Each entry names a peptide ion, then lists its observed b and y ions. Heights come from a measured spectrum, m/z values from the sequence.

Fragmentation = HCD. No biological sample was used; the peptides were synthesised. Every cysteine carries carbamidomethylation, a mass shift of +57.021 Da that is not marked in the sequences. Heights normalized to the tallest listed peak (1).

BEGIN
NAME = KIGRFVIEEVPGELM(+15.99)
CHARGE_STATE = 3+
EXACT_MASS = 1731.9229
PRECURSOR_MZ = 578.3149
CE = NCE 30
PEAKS
166.053 = 1.00 = y(1)
279.137 = 0.34 = y(2)
407.769 = 0.02 = b(7)(2+)
472.290 = 0.02 = b(8)(2+)
536.811 = 0.22 = b(9)(2+)
562.254 = 0.12 = y(5)
586.345 = 0.32 = b(10)(2+)
634.872 = 0.03 = b(11)(2+)
663.382 = 0.08 = b(12)(2+)
701.446 = 0.02 = b(6)
727.904 = 0.25 = b(13)(2+)
784.446 = 0.08 = b(14)(2+)
814.530 = 0.03 = b(7)
943.572 = 0.02 = b(8)
1072.615 = 0.10 = b(9)
1171.683 = 0.31 = b(10)
1454.800 = 0.02 = b(13)
END

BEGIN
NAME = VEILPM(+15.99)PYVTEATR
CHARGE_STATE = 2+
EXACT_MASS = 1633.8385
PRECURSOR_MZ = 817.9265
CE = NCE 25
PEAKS
229.118 = 0.26 = b(2)
342.202 = 0.54 = b(3)
455.286 = 0.12 = b(4)
468.743 = 0.01 = y(8)(2+)
542.261 = 0.02 = y(9)(2+)
577.294 = 0.03 = y(5)
590.787 = 1.00 = y(10)(2+)
647.329 = 0.21 = y(11)(2+)
676.362 = 0.01 = y(6)
699.375 = 0.02 = b(6)
703.871 = 0.02 = y(12)(2+)
936.479 = 0.27 = y(8)
1083.514 = 0.03 = y(9)
1180.567 = 0.87 = y(10)
1293.651 = 0.05 = y(11)
1406.735 = 0.02 = y(12)
END

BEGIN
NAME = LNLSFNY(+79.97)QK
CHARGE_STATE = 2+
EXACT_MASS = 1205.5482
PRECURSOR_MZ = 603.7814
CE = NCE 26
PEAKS
147.113 = 0.05 = y(1)
228.134 = 0.97 = b(2)
275.171 = 0.03 = y(2)
341.218 = 0.17 = b(3)
390.160 = 0.02 = y(5)(2+)
428.250 = 0.04 = b(4)
433.676 = 0.02 = y(6)(2+)
490.218 = 0.12 = y(7)(2+)
518.201 = 0.09 = y(3)
547.239 = 0.08 = y(8)(2+)
632.244 = 0.21 = y(4)
779.312 = 0.53 = y(5)
866.344 = 1.00 = y(6)
979.428 = 0.65 = y(7)
1093.471 = 0.14 = y(8)
END

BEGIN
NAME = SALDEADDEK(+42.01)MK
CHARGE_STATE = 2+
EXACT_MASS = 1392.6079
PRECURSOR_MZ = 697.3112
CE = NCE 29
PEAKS
147.113 = 0.11 = y(1)
159.076 = 0.38 = b(2)
272.160 = 0.15 = b(3)
278.153 = 0.09 = y(2)
387.187 = 0.13 = b(4)
448.259 = 0.12 = y(3)
516.230 = 0.02 = b(5)
577.301 = 0.13 = y(4)
587.267 = 0.02 = b(6)
618.277 = 0.08 = y(10)(2+)
692.328 = 0.19 = y(5)
807.355 = 0.50 = y(6)
878.392 = 0.69 = y(7)
1007.435 = 0.50 = y(8)
1122.462 = 1.00 = y(9)
1235.546 = 0.18 = y(10)
END

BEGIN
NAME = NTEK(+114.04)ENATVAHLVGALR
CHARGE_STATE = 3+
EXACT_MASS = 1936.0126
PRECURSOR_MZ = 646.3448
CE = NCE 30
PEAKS
216.098 = 0.63 = b(2)
383.240 = 0.61 = y(7)(2+)
416.262 = 0.32 = y(4)
418.759 = 0.24 = y(8)(2+)
515.330 = 0.71 = y(5)
518.817 = 0.25 = y(10)(2+)
611.357 = 0.41 = y(12)(2+)
628.414 = 0.84 = y(6)
675.878 = 1.00 = y(13)(2+)
765.473 = 0.43 = y(7)
796.947 = 0.80 = y(14)(2+)
836.510 = 0.26 = y(8)
861.468 = 0.67 = y(15)(2+)
1036.626 = 0.31 = y(10)
END